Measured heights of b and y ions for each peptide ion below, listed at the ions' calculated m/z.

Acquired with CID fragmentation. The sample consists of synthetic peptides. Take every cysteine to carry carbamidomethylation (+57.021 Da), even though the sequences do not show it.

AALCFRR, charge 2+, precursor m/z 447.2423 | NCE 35
mz:143.08 ab:14 "b2"
mz:175.12 ab:77 "y1"
mz:256.17 ab:17 "b3"
mz:319.66 ab:24 "y4++"
mz:331.22 ab:8 "y2"
mz:360.19 ab:2 "b6++"
mz:376.21 ab:83 "y5++"
mz:411.72 ab:43 "y6++"
mz:416.20 ab:15 "b4"
mz:478.29 ab:22 "y3"
mz:563.26 ab:4 "b5"
mz:638.32 ab:24 "y4"
mz:719.37 ab:100 "b6"
mz:751.40 ab:6 "y5"
mz:822.44 ab:1 "y6"

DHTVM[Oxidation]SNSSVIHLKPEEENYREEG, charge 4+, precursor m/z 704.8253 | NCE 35
mz:205.08 ab:1 "y2"
mz:227.11 ab:3 "b4++"
mz:253.09 ab:26 "b2"
mz:327.15 ab:6 "y5++"
mz:334.12 ab:4 "y3"
mz:344.14 ab:3 "b6++"
mz:354.14 ab:13 "b3"
mz:384.17 ab:3 "y6++"
mz:401.16 ab:5 "b7++"
mz:442.20 ab:3 "b12+++"
mz:448.69 ab:10 "y7++"
mz:453.21 ab:5 "b4"
mz:460.54 ab:4 "y11+++"
mz:488.20 ab:10 "b9++"
mz:490.23 ab:8 "y4"
mz:498.24 ab:12 "y12+++"
mz:513.21 ab:7 "y8++"
mz:543.92 ab:33 "y13+++"
mz:594.27 ab:18 "b11++"
mz:597.96 ab:24 "b16+++"
mz:600.24 ab:18 "b5"
mz:626.26 ab:34 "y10++"
mz:643.65 ab:9 "y16+++"
mz:653.29 ab:28 "y5"
mz:662.80 ab:11 "b12++"
mz:672.66 ab:74 "y17+++"
mz:687.28 ab:72 "b6"
mz:690.31 ab:36 "y11++"
mz:710.67 ab:7 "y18+++"
mz:719.34 ab:4 "b13++"
mz:739.69 ab:7 "y19+++"
mz:746.85 ab:27 "y12++"
mz:767.33 ab:27 "y6"
mz:776.36 ab:5 "b20+++"
mz:783.39 ab:31 "b14++"
mz:788.70 ab:47 "y20+++"
mz:801.32 ab:5 "b7"
mz:815.38 ab:100 "y13++"
mz:821.72 ab:18 "y21+++"
mz:828.39 ab:16 "b21+++"
mz:831.92 ab:2 "b15++"
mz:855.40 ab:72 "y22+++"
mz:871.41 ab:3 "b22+++"
mz:871.92 ab:58 "y14++"
mz:888.35 ab:9 "b8"
mz:896.37 ab:11 "y7"
mz:896.44 ab:11 "b16++"
mz:901.09 ab:3 "y23+++"
mz:914.42 ab:4 "b23+++"
mz:921.46 ab:49 "y15++"
mz:964.97 ab:20 "y16++"
mz:975.38 ab:8 "b9"
mz:1008.49 ab:20 "y17++"
mz:1025.42 ab:9 "y8"
mz:1025.48 ab:9 "b18++"
mz:1065.51 ab:5 "y18++"
mz:1074.45 ab:12 "b10"
mz:1082.50 ab:2 "b19++"
mz:1109.02 ab:10 "y19++"
mz:1154.46 ab:1 "y9"
mz:1164.03 ab:1 "b20++"
mz:1182.54 ab:14 "y20++"
mz:1187.54 ab:7 "b11"
mz:1232.08 ab:1 "y21++"
mz:1251.51 ab:21 "y10"
mz:1379.61 ab:1 "y11"
mz:1492.69 ab:1 "y12"
mz:1841.90 ab:1 "y15"

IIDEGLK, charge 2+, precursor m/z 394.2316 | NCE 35
mz:147.11 ab:1 "y1"
mz:223.63 ab:1 "y4++"
mz:227.18 ab:48 "b2"
mz:260.20 ab:1 "y2"
mz:317.22 ab:4 "y3"
mz:342.20 ab:4 "b3"
mz:446.26 ab:7 "y4"
mz:471.24 ab:1 "b4"
mz:528.27 ab:1 "b5"
mz:561.29 ab:100 "y5"
mz:641.35 ab:1 "b6"
mz:674.37 ab:39 "y6"

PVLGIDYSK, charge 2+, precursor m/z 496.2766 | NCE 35
mz:147.11 ab:2 "y1"
mz:197.13 ab:27 "b2"
mz:234.14 ab:2 "y2"
mz:310.21 ab:12 "b3"
mz:313.16 ab:1 "y5++"
mz:341.67 ab:3 "y6++"
mz:367.23 ab:7 "b4"
mz:397.21 ab:18 "y3"
mz:398.22 ab:6 "y7++"
mz:447.75 ab:4 "y8++"
mz:480.32 ab:8 "b5"
mz:512.24 ab:6 "y4"
mz:595.34 ab:10 "b6"
mz:625.32 ab:5 "y5"
mz:682.34 ab:38 "y6"
mz:758.41 ab:2 "b7"
mz:795.42 ab:100 "y7"
mz:845.44 ab:5 "b8"
mz:894.49 ab:7 "y8"